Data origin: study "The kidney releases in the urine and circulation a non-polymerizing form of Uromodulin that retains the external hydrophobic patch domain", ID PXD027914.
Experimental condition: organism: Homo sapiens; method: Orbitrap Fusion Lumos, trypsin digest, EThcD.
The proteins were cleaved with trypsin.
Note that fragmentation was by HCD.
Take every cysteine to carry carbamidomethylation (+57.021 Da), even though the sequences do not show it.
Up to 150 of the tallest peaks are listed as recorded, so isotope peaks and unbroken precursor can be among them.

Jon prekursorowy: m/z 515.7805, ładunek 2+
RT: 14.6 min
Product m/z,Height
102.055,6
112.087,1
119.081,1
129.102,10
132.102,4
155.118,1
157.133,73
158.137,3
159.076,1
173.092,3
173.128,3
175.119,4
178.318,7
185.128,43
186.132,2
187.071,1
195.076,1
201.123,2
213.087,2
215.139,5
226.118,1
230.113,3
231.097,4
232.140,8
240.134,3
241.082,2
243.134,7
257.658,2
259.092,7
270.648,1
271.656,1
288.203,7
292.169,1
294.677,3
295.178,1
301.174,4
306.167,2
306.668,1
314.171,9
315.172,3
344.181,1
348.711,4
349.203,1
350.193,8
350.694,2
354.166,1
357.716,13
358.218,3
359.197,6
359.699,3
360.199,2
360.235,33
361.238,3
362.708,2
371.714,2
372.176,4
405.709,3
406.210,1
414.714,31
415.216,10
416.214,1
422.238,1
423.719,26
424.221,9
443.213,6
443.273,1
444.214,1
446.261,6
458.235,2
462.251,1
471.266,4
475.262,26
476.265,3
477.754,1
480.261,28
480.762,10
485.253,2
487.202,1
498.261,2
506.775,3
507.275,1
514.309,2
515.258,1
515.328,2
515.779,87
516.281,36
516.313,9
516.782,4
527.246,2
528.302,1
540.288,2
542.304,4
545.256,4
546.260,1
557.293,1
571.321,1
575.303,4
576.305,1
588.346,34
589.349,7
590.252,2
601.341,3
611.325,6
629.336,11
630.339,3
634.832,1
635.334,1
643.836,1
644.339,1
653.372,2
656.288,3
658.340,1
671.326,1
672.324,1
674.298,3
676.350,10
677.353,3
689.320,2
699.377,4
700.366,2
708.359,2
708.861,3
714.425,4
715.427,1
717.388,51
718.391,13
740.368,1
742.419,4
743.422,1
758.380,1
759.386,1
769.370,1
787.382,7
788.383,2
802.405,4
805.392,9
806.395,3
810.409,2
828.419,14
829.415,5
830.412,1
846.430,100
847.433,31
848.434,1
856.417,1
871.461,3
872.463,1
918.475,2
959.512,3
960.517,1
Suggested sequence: ALEELDKGR, probability 99%
Modifications: none
Chemical formula: C43H75N13O16
Bonds covered: 8 of 8
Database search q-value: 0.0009
Ions assigned: y1 = 175.119, y2 = 232.140, y3 = 360.235, y4 = 475.262, y5 = 588.346, y5++ = 294.677, y6 = 717.388, y6++ = 359.197, y7 = 846.430, y7++ = 423.719, y8 = 959.512, y8++ = 480.261, b2 = 185.128, b3 = 314.171, b4 = 443.213, b6 = 671.326, y4-NH3 = 458.235, y5-NH3 = 571.321, y6-H2O = 699.377, y6-NH3 = 700.366, y6-H2O++ = 350.193, y7-H2O = 828.419, y7-H2O++ = 414.714, a2 = 157.133, a4 = 415.216, precursor-H2O++ = 506.775, precursor++ = 515.779, internal LE-CO = 215.139, internal EE-CO = 231.097, internal EE-H2O = 241.082, internal LE = 243.134, internal EE = 259.092, internal LEE-H2O = 354.166, internal LEE = 372.176, internal EELD = 487.202, imm(E) = 102.055, imm(R-NH3) = 112.087, a2 isotope = 158.137, b2 isotope = 186.132, y5++ isotope = 295.178, b3 isotope = 315.172, y6-H2O++ isotope = 350.694, y6++ isotope = 359.699, y6++ 2nd isotope = 360.199, y3 isotope = 361.238, y7++ isotope = 424.221, b4 isotope = 444.214, y4 isotope = 476.265, y8++ isotope = 480.762, precursor-H2O++ isotope = 507.275, precursor++ isotope = 516.281, precursor++ 2nd isotope = 516.782, y5 isotope = 589.349, b6 isotope = 672.324, y6 isotope = 718.391, y7 isotope = 847.433, y7 2nd isotope = 848.434, y8 isotope = 960.517